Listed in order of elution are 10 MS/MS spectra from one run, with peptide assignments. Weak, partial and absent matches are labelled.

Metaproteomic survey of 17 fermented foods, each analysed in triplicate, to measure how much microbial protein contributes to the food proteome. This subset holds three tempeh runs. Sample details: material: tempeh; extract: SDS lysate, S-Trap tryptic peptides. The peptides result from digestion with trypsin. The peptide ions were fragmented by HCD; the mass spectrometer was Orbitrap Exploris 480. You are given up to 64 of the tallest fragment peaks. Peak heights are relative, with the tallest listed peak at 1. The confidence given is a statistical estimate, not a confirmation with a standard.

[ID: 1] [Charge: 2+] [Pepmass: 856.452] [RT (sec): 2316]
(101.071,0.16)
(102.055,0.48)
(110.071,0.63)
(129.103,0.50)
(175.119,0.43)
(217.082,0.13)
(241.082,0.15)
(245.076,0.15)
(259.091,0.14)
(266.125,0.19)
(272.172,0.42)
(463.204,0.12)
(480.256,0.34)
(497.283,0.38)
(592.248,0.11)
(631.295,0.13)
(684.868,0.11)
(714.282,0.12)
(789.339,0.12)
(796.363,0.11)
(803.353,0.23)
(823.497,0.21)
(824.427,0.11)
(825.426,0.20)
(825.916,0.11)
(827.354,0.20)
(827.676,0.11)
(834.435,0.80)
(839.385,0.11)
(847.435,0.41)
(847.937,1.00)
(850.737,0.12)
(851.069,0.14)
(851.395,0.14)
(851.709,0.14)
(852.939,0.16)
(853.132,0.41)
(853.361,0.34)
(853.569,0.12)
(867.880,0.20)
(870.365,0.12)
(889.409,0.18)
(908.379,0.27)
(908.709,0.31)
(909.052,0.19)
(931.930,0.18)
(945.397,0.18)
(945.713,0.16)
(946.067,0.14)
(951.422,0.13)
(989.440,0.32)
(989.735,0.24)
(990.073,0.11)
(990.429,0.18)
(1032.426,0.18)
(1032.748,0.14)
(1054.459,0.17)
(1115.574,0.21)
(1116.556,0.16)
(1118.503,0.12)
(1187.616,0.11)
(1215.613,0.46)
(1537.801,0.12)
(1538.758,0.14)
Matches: {"TTTHRYEAGVVPPGAR": "likely"}
Neutral mass: 1710.889 Da
Labelled peaks:
102.055  Imm-E
110.071  Imm-H
175.119  y1
480.256  y5-NH3
497.283  y5
847.435  prec-H2O++
847.937  prec-NH3++
889.409  b7
1115.574  y11
1116.556  b10
1187.616  a11
1215.613  b11
1537.801  b15

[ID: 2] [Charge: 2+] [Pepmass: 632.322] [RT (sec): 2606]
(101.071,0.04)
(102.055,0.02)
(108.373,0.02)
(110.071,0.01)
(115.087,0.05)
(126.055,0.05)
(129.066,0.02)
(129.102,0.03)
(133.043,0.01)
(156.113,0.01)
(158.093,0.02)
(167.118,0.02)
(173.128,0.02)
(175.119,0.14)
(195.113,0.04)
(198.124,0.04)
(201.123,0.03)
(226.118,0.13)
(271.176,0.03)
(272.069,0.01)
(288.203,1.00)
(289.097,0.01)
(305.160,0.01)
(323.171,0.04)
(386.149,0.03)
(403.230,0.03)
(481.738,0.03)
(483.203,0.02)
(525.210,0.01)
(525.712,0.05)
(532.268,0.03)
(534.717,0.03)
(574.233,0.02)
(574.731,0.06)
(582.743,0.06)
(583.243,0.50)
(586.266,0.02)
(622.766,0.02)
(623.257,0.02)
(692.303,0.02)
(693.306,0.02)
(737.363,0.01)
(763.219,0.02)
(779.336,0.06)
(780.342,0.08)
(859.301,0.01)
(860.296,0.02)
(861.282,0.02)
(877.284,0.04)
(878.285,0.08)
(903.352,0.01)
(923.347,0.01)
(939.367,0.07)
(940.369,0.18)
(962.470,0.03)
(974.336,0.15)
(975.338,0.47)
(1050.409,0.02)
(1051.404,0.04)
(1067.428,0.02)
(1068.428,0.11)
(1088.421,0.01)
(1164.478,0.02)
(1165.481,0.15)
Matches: {"TVTPQGEYNVR": "unlikely"}
Neutral mass: 1262.629 Da
Labelled peaks:
101.071  Imm-Q
102.055  Imm-E
158.093  y1-NH3
173.128  a2
175.119  y1
201.123  b2
481.738  y8++
532.268  y9++
737.363  y6
962.470  y8

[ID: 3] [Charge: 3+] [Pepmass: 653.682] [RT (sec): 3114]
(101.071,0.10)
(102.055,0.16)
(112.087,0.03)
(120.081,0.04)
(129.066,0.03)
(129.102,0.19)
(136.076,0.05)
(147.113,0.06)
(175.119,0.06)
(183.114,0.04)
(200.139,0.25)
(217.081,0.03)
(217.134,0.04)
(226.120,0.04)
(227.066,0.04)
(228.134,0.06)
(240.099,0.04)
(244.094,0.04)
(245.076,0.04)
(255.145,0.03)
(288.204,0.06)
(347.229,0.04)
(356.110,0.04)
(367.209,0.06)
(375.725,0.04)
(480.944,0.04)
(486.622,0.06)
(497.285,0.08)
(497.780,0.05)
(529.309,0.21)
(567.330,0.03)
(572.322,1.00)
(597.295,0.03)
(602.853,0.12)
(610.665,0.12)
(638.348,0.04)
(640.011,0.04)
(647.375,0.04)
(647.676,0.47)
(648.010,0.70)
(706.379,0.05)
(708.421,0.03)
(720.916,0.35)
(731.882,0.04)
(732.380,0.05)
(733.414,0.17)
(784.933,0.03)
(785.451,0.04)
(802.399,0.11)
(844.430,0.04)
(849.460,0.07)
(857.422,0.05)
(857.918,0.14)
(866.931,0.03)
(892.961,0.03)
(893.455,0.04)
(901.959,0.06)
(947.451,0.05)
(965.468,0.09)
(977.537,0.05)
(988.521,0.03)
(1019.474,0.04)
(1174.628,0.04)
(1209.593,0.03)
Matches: {"EDEQPRPIPFPRPQPR": "probable"}
Modified residues: none; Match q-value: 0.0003; Neutral mass: 1958.024 Da; Stretches of unproven order: Q4-R6, P7-I8, P9-F10, P11-R12, P13-Q14
Labelled peaks:
101.071  Imm-Q
102.055  a1
112.087  Imm-R-NH3
120.081  Imm-F
175.119  y1
217.081  a2
226.120  internal QP
227.066  b2-H2O
245.076  b2
255.145  y2-NH3
356.110  b3-H2O
367.209  y6-NH3++
375.725  y6++
497.285  y4
497.780  y8++
529.309  y13+++
572.322  y14+++
602.853  y10++
610.665  y15+++
647.676  prec-H2O+++
648.010  prec-NH3+++
708.421  internal PRPIPF
720.916  y12-NH3++
731.882  b12++
732.380  b12++ 13C
733.414  y6-NH3
784.933  y13-NH3++
844.430  b14++
849.460  y14-NH3++
892.961  b15++
893.455  b15++ 13C
947.451  b8-H2O
965.468  b8
977.537  y8-NH3
1209.593  b10

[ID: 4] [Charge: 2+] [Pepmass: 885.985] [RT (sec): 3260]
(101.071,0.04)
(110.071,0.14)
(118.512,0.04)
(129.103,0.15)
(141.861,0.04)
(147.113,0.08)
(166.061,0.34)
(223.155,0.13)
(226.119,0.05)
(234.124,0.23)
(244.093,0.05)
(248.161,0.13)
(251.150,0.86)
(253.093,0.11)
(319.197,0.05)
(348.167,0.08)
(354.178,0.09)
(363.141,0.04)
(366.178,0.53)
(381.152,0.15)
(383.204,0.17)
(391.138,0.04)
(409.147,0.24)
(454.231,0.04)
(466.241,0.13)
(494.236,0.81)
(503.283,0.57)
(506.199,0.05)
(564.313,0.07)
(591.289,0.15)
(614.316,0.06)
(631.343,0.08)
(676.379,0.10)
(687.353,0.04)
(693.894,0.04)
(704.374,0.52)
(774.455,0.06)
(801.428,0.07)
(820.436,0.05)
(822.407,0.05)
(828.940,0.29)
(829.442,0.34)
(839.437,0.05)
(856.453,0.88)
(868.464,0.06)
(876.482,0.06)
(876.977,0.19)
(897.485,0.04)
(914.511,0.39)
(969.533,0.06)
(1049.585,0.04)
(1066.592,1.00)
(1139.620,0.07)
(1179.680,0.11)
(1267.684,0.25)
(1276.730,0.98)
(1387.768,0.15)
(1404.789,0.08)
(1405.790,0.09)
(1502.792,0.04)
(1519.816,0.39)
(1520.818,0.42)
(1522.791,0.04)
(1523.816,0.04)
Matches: {"IHDQPLPLPQQPSATK picked at isotope +1": "confident"}
Modified residues: none; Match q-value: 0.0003; Neutral mass: 1769.955 Da (M+1 peak); Stretches of unproven order: P9-Q10, P12-S13
Labelled peaks:
101.071  Imm-Q
110.071  Imm-H
129.103  y1-H2O
147.113  y1
223.155  a2
226.119  internal QP
244.093  internal DQ
248.161  y2
251.150  b2
253.093  internal HD
319.197  y3
348.167  b3-H2O
354.178  internal PQQ
366.178  b3
381.152  internal HDQ
454.231  internal DQPL
466.241  a4
494.236  b4
503.283  y5
564.313  internal PLPQQ
591.289  b5
614.316  y6-NH3
631.343  y6
676.379  a6
687.353  b6-NH3
693.894  y13-H2O++
704.374  b6
801.428  b7
828.940  y15++
829.442  y15++ 13C
856.453  y8
876.482  prec-H2O++
876.977  prec-NH3++
897.485  b8-NH3
914.511  b8
969.533  y9
1066.592  y10
1139.620  b10
1179.680  y11
1267.684  b11
1276.730  y12
1387.768  y13-NH3
1404.789  y13
1405.790  y13 13C
1502.792  y14-NH3
1519.816  y14
1520.818  y14 13C
1522.791  b14

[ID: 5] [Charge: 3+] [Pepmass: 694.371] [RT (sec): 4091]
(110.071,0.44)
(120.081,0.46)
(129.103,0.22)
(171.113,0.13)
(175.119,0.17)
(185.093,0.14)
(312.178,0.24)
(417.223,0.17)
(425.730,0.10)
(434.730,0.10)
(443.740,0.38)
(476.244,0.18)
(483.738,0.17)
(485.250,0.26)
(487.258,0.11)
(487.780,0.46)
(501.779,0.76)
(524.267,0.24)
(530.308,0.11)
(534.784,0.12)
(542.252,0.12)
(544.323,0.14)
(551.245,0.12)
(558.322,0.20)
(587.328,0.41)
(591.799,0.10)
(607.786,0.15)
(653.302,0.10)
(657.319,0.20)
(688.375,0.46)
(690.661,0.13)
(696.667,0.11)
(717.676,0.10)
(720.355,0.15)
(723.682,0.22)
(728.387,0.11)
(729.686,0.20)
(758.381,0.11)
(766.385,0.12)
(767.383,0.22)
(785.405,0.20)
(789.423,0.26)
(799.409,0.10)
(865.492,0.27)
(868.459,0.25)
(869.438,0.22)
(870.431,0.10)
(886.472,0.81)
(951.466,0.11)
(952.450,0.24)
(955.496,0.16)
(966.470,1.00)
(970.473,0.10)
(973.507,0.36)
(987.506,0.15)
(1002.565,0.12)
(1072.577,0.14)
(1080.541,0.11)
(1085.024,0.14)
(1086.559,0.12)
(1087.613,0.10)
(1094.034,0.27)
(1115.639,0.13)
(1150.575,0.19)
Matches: {"LTLN(-nh3)RNGLHLPSYSPYPR": "unlikely", "LTLNRN(-nh3)GLHLPSYSPYPR": "unlikely"}
Neutral mass: 2080.091 Da
Labelled peaks (best match):
110.071  Imm-H
175.119  y1
417.223  y3-H2O
483.738  y8++
501.779  b9++
558.322  b10++
865.492  b8
966.470  y8
1115.639  b10

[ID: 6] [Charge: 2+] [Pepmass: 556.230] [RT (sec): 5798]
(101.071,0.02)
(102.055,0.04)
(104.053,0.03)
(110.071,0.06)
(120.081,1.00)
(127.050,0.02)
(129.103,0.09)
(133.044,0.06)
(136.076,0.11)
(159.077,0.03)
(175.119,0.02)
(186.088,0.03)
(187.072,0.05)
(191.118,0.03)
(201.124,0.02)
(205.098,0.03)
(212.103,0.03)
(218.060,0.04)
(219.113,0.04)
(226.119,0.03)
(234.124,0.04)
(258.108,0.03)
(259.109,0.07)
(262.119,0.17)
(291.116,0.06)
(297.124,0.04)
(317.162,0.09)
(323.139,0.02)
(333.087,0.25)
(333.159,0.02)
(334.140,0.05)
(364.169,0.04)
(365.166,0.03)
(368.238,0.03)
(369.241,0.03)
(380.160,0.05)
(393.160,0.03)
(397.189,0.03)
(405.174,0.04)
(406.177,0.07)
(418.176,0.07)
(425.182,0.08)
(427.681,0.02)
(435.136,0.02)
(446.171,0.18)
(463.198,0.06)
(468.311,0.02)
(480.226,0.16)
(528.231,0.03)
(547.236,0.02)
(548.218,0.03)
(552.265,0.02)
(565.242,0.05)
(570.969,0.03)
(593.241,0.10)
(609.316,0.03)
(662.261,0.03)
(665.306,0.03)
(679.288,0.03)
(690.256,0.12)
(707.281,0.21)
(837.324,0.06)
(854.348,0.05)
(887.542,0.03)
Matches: {"C(cam)GDLFNFAN(-nh3)A": "likely"}
Neutral mass: 1110.445 Da
Labelled peaks:
120.081  Imm-F
133.044  a1
187.072  y2
191.118  internal FA-CO
218.060  b2
219.113  internal FA
234.124  internal FN-CO
258.108  y3
262.119  internal FN
333.087  b3
333.159  internal NFA
405.174  y4
418.176  a4
446.171  b4
480.226  internal FNFA
565.242  a5
593.241  b5
679.288  a6
690.256  b6-NH3
707.281  b6
837.324  b7-NH3
854.348  b7

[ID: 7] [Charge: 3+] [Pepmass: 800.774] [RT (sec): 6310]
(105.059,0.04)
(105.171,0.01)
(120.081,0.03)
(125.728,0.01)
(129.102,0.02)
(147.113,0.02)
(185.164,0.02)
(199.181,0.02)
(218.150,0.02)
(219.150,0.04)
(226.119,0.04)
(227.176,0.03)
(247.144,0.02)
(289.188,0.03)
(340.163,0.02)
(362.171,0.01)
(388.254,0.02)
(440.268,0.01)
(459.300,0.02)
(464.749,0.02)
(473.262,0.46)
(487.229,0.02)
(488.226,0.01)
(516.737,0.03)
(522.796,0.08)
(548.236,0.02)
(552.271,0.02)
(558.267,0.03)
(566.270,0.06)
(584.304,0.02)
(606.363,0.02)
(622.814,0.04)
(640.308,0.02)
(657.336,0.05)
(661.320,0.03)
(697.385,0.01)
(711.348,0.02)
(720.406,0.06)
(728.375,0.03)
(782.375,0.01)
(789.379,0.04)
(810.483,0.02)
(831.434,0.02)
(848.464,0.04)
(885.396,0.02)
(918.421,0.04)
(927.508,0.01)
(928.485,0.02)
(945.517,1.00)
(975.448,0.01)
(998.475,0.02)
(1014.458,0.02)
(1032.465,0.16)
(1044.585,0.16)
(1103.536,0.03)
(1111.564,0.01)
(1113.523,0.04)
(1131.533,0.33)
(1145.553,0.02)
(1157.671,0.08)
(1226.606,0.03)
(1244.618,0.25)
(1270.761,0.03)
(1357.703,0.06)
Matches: {"VFDGELQEGRVLIVPQNFVVAA": "likely"}
Neutral mass: 2399.300 Da
Labelled peaks:
120.081  Imm-F
219.150  a2
247.144  b2
362.171  b3
548.236  b5
566.270  b10++
661.320  b6
789.379  b7
918.421  b8
975.448  b9
1113.523  b10-H2O
1131.533  b10

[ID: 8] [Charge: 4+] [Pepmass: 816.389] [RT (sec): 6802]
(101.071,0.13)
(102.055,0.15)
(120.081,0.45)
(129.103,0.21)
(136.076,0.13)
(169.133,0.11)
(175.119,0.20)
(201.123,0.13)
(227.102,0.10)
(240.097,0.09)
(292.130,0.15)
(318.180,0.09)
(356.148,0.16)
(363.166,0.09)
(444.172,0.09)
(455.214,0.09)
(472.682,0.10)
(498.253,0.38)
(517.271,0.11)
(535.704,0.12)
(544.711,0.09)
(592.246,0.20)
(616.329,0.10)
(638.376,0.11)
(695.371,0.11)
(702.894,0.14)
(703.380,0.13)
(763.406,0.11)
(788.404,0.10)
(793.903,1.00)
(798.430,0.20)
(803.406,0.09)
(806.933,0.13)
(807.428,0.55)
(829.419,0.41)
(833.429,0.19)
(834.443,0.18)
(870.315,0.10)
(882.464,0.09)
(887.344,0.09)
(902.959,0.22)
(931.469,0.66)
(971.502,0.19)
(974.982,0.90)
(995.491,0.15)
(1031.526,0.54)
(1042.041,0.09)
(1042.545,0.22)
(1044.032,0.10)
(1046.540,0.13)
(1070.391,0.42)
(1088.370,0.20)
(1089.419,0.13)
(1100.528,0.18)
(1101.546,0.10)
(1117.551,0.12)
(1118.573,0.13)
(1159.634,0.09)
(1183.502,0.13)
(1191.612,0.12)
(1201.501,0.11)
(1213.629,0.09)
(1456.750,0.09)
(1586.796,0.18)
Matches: {"QQEEENEGGSILSGFAPEFLEHAFVVDRQ": "probable"}
Modified residues: none; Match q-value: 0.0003; Neutral mass: 3261.527 Da; Stretches of unproven order: Q1-E7, G8-I11, P17-F19, F24-V25, V26-Q29
Labelled peaks:
101.071  a1
102.055  Imm-E
120.081  Imm-F
201.123  internal SI
227.102  internal PE
240.097  b2-NH3
292.130  internal SGF
318.180  internal AFV
363.166  internal SGFA
517.271  y4
763.406  y6
793.903  y13++
829.419  y14++
834.443  y7
870.315  b7-NH3
887.344  b7
902.959  y15++
931.469  y16++
971.502  y8
974.982  y17++
1031.526  y18++
1070.391  b10-H2O
1100.528  y9
1183.502  b11-H2O
1201.501  b11
1213.629  y10
1586.796  y13

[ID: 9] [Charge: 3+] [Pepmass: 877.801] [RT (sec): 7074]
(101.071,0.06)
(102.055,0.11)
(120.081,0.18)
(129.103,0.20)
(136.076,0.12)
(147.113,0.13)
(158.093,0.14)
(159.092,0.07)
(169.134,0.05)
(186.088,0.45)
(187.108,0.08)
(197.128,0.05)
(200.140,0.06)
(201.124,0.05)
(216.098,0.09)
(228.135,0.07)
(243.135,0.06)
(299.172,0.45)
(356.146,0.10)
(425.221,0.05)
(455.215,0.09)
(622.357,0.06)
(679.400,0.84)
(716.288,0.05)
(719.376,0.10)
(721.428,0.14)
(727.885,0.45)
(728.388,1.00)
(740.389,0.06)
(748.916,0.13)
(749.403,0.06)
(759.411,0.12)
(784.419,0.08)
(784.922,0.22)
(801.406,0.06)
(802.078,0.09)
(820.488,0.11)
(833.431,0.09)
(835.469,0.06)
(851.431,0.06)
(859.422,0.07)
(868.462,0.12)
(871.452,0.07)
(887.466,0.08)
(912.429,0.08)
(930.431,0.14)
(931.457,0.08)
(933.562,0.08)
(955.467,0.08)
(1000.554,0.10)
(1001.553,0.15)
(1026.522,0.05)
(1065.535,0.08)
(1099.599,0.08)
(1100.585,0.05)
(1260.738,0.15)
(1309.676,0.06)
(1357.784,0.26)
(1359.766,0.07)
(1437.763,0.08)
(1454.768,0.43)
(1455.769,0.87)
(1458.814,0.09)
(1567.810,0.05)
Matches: {"ETC(cam)EPVTIIETPPMVIVGVVGYVK picked at isotope +1": "probable"}
Modified residues: carbamidomethylation on C3; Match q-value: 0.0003; Neutral mass: 2630.381 Da (M+1 peak); Stretches of unproven order: E1-V6, T7-I8, I9-E10, P13-V15, G18-V23
Labelled peaks:
102.055  a1
129.103  y1-H2O
136.076  Imm-Y
147.113  y1
425.221  internal PPMV
622.357  y12-NH3++
679.400  y13++
716.288  b6
721.428  y7
820.488  y8
871.452  prec-H2O+++
912.429  b8-H2O
930.431  b8
933.562  y9
1260.738  y12
1357.784  y13
1458.814  y14

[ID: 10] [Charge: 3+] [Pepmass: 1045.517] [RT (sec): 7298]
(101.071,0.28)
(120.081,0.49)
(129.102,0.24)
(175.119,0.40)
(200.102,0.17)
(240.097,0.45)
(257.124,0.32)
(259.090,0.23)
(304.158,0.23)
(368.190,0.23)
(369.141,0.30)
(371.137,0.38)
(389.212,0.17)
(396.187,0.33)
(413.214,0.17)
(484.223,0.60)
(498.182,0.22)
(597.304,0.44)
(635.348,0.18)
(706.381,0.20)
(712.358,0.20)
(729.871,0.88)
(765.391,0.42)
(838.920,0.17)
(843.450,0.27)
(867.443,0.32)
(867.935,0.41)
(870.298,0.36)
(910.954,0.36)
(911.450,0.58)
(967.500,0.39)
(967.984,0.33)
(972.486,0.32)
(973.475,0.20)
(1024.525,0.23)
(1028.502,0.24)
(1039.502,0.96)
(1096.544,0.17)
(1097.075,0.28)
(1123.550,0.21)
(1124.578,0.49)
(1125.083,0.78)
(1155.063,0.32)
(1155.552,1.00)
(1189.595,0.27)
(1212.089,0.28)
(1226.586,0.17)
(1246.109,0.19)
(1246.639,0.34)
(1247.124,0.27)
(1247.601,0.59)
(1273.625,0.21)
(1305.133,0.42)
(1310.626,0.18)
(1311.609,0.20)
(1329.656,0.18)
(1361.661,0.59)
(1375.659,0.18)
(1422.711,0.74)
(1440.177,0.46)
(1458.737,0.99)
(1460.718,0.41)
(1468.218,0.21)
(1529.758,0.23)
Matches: unassigned
Neutral mass: 3133.529 Da